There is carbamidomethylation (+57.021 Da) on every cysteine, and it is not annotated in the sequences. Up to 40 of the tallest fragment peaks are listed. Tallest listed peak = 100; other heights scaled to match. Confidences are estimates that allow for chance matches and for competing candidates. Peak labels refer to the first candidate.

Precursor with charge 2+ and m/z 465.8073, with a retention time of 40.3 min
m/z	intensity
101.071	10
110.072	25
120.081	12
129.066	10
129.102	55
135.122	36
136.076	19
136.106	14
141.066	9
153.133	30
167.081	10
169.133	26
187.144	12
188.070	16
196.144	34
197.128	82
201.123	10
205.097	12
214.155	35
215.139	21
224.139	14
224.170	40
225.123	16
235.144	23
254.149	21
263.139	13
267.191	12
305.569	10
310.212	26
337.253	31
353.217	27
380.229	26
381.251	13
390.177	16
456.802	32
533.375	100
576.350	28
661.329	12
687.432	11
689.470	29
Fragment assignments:
- 533.375: y5
- 197.128: VP internal
- 224.170: y2
- 135.122: y1-H2O
- 214.155: a2
- 456.802: p-H2O^2
- 337.253: y3
- 153.133: y1
- 689.470: y7
- 576.350: b6-H2O
- 353.217: GVPV internal
- 310.212: PVI internal
- 380.229: b4-H2O
- 169.133: VP-CO internal
- 254.149: GVP internal
- 225.123: b2-NH3
- 224.139: b2-H2O
- 136.106: y1-NH3
- 381.251: PVIA internal
- 267.191: y5^2
- 101.071: a1
ID: QLGVPVIAK[Label:13C(6)] 99%
Formula: C37[13C]6H77N11O11
Explained intensity: 66%
Backbone bonds with an ion: 5 of 8
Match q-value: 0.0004
Measured neutral mass: 929.600 Da

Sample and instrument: The sample material stems from Mus musculus. Sample details: treatment: pulsed SILAC heavy lysine diet. Peptides were generated by digestion with trypsin. Ion dissociation was performed by HCD.